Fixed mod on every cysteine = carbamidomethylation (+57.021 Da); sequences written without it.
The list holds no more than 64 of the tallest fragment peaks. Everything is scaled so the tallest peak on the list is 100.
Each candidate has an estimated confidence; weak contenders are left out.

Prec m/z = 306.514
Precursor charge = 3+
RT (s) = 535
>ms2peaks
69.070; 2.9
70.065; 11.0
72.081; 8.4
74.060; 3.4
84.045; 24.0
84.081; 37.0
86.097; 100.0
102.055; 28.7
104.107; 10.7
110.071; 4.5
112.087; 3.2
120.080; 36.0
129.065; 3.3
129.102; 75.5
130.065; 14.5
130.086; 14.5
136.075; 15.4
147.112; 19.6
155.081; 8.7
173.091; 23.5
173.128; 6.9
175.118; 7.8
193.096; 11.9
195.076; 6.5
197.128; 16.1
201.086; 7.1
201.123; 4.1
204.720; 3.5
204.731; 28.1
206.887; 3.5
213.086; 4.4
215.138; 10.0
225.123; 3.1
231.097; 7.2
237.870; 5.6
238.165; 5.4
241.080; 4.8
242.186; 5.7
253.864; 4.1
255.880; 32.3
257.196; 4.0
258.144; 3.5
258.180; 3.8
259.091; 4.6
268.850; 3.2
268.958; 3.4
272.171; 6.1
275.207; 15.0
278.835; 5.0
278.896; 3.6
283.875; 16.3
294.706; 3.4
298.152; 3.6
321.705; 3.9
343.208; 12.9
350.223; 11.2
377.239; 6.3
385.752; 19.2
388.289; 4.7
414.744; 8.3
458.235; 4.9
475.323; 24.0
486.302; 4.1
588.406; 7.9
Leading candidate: AEELSLKK [very strong, 99%]
Formula: C40H72N10O14; Bond coverage: 6 of 7; Source protein: Myomesin-1 (Myom1, Q62234); Taxon: Mus musculus; Residues the ladder does not order: A1-E2
Peak labels:
86.097 imm. L/I
129.102 y1-H2O
84.081 imm. K-NH3
102.055 imm. E
475.323 y4
84.045 imm. E-H2O
173.091 a2
147.112 y1
275.207 y2
130.086 y1-NH3
350.223 y6-H2O++
414.744 y7-H2O++
588.406 y5
201.086 b2
238.165 y4++
388.289 y3
257.196 y2-H2O
258.180 y2-NH3
74.060 y1++
294.706 y5++

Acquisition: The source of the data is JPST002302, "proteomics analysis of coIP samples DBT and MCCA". Sample from Mus musculus. The sample: genotype: wild type; treatment: anti-MCCA antibody pull-down. The protein sample was treated with trypsin for digestion. Fragment spectra were generated by HCD and measured on Q Exactive.